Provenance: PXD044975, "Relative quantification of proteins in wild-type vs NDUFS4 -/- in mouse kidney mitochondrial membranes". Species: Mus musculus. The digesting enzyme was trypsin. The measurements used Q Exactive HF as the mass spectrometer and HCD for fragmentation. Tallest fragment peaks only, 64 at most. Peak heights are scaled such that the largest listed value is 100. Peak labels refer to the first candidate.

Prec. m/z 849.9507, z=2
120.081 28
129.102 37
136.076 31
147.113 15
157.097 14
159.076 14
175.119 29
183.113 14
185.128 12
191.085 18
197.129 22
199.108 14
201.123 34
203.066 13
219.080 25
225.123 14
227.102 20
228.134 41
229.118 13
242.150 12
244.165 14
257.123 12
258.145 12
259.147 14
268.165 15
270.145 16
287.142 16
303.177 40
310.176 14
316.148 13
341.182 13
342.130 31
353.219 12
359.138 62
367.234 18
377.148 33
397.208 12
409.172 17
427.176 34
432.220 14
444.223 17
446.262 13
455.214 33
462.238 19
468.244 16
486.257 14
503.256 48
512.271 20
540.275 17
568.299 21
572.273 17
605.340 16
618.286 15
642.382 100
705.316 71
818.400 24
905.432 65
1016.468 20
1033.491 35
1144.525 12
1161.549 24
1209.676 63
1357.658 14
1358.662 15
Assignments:
147.113 → y1 +K
446.262 → y4 +AVE
642.382 → y6 +PV
1209.676 → y11
605.340 → y11++
219.080 → b2 +SM
377.148 → b4 +TG
129.102 → y1-H2O
258.145 → y2-H2O
359.138 → b4-H2O
191.085 → a2
268.165 → int. GIP
342.130 → int. PED
367.234 → int. PVAV
397.208 → int. GIPE
455.214 → int. IPED
568.299 → int. PEDII
Peptide: SMTGIPEDIIPVAVEK
ID confidence: 0.80
Alternative assignments: anything else (prob. 0.20)
Precursor neutral mass: 1697.887 Da